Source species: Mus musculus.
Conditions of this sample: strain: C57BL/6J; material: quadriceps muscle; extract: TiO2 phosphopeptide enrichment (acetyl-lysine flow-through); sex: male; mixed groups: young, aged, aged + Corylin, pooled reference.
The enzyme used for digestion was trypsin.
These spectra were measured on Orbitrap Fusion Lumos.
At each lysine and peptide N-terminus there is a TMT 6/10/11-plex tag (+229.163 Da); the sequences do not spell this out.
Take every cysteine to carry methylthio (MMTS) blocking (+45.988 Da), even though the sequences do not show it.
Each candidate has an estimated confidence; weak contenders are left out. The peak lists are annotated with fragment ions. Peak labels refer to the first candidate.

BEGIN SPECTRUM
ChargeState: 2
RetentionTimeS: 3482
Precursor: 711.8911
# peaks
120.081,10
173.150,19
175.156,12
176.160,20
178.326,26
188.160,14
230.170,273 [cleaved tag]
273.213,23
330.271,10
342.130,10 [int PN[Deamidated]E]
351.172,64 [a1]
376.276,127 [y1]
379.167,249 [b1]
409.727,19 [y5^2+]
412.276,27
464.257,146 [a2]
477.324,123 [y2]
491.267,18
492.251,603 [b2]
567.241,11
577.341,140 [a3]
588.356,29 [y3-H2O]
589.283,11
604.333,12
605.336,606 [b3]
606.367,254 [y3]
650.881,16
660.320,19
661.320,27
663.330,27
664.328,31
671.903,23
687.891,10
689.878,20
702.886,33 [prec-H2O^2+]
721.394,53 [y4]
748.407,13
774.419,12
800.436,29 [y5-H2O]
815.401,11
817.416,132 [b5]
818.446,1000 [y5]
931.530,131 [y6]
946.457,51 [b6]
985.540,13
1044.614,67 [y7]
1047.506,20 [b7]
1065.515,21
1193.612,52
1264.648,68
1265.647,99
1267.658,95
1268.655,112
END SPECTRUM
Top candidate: CIIPN[Deamidated]ETK
Estimated probability: 50%
Runners-up: CLIPN[Deamidated]ETK - 50%